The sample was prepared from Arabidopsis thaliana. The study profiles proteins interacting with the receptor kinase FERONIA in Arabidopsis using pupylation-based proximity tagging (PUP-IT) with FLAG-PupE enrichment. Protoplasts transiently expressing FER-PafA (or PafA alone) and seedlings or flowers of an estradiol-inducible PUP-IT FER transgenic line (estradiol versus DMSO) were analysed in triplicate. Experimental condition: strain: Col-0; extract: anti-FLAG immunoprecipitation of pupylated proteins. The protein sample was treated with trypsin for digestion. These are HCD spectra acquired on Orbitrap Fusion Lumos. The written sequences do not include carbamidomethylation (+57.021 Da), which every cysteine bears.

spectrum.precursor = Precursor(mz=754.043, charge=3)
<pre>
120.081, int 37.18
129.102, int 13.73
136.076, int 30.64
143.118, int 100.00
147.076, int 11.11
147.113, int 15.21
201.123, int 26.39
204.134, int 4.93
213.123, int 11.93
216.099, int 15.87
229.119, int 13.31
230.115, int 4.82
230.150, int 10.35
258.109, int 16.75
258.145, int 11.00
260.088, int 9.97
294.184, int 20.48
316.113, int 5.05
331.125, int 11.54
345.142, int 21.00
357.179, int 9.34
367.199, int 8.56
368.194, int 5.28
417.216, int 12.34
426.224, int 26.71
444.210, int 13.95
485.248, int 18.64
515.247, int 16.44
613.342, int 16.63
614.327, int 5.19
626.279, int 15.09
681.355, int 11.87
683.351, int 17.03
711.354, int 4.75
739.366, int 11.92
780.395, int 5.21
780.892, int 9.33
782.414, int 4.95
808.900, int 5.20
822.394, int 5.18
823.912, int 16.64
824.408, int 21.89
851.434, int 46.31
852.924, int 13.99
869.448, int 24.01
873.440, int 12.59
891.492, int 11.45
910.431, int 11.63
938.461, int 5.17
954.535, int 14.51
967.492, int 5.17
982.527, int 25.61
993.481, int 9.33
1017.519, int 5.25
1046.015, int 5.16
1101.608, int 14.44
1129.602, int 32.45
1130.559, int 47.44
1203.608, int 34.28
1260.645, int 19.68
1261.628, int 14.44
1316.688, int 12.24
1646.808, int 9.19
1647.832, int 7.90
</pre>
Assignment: no reliable match
Precursor neutral mass: 2259.107 Da